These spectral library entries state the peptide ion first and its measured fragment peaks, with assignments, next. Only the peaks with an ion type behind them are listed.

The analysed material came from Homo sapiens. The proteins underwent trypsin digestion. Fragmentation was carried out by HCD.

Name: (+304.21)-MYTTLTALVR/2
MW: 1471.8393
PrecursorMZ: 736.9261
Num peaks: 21
112.087 8 imm R-NH3
136.076 19 imm Y
158.092 14 y1-NH3
175.119 100 y1
257.161 11 y2-NH3
274.186 7 y2
305.216 49 cleaved tag
408.260 11 a1
436.256 31 b1
458.308 7 y4
599.318 13 b2
700.365 18 b3
773.487 8 y7
783.400 9 b4-H2O
801.415 24 b4
874.532 11 y8
914.497 13 b5
1015.549 8 b6
1037.600 25 y9
1068.569 9 b7-H2O
1086.581 14 b7
Posterior probability: 99%

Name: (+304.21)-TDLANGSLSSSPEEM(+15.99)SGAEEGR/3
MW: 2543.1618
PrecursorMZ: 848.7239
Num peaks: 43
172.071 8 internal NG
175.119 9 y1
186.087 10 internal AN
199.107 13 internal PE-CO
201.122 8 internal SL
227.102 17 internal PE
232.140 28 y2
356.144 14 internal PEE
361.182 19 y3
406.262 7 b1
490.224 11 y4
521.289 62 b2
561.259 6 y5
572.246 8 y11-CH4SO++
595.240 6 y11-H2O++
604.246 25 y11++
618.282 24 y6
634.373 88 b3
677.417 6 a4
705.315 35 y7
705.410 100 b4
788.350 22 y8-CH4SO
819.451 29 b5
852.347 14 y8
876.473 21 b6
917.392 22 y9-CH4SO
935.510 9 a7
945.493 59 b7-H2O
963.504 45 b7
981.390 17 y9
1046.432 12 y10-CH4SO
1058.573 6 b8-H2O
1076.590 11 b8
1110.432 10 y10
1143.486 97 y11-CH4SO
1207.484 46 y11
1230.519 20 y12-CH4SO
1294.515 9 y12
1317.550 22 y13-CH4SO
1381.548 7 y13
1404.582 26 y14-CH4SO
1468.582 11 y14
1517.670 5 y15-CH4SO
Posterior probability: 99%